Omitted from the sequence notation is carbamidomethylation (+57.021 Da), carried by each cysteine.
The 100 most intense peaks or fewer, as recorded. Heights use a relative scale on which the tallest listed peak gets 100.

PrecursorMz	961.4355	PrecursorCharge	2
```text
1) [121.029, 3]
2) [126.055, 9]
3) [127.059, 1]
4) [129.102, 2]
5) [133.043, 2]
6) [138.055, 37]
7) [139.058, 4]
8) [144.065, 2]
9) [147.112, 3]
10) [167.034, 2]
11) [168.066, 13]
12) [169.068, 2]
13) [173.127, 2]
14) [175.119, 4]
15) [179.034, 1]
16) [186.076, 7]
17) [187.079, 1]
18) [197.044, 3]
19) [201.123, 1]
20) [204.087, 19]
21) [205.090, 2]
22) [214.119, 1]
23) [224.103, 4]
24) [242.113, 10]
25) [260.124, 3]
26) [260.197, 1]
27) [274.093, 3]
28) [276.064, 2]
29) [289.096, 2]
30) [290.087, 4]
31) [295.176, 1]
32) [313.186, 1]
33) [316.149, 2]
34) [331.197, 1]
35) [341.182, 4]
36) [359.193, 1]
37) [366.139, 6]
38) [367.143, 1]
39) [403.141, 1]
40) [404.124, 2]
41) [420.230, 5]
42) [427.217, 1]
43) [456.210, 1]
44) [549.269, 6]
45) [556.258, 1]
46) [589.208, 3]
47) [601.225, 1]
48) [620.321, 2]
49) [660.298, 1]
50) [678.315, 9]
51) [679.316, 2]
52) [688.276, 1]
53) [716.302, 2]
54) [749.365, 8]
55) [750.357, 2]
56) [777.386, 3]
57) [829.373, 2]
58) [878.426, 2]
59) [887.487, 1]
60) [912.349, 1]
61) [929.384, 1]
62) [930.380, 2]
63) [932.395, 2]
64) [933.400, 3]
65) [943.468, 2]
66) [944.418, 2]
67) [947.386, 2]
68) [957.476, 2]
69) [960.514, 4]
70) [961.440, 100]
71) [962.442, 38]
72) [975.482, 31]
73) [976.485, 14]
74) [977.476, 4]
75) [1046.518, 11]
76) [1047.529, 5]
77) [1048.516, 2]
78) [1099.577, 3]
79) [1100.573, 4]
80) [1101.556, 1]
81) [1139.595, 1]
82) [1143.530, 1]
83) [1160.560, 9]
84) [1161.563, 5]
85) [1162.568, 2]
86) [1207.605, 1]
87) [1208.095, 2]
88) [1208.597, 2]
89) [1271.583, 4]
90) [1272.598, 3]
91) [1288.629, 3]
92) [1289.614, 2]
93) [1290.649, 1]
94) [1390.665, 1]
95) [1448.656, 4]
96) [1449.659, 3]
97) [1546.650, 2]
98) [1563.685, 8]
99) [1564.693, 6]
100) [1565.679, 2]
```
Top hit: GTTVDCQNAPTVEECLK (confidence 0.99)
Modified residues: only the fixed ones
Calculated mass: 1920.8557 Da
Explained intensity: 54%
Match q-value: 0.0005
Precursor neutral mass: 1920.856 Da
Order not shown by the fragments: G1-T3
What each peak is: 129.10 [y1-H2O], 133.04 [imm. C(cam)], 147.11 [y1], 242.11 [b3-H2O], 260.12 [b3], 260.20 [y2], 316.15 [internal TVD], 331.20 [a4], 341.18 [b4-H2O], 359.19 [b4], 403.14 [internal CQN], 404.12 [internal DCQ], 420.23 [y3], 427.22 [internal PTVE], 456.21 [b5-H2O], 549.27 [y4], 556.26 [internal PTVEE], 660.30 [y5-H2O], 678.32 [y5], 679.32 [y5 M+1], 716.30 [y12-NH3^2+], 777.39 [y6], 878.43 [y7], 929.38 [b9-H2O], 930.38 [b9-NH3], 947.39 [b9], 957.48 [y8-H2O], 961.44 [precursor^2+], 975.48 [y8], 976.49 [y8 M+1], 1046.52 [y9], 1047.53 [y9 M+1], 1143.53 [y10-NH3], 1160.56 [y10], 1161.56 [y10 M+1], 1162.57 [y10 M+2], 1271.58 [y11-NH3], 1288.63 [y11], 1448.66 [y12], 1449.66 [y12 M+1], 1546.65 [y13-NH3], 1563.69 [y13], 1564.69 [y13 M+1]

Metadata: The sample was prepared from Dicentrarchus labrax. Sample conditions: material: blood serum. The proteins had been digested by trypsin. Instrument for these spectra: Orbitrap Exploris 480.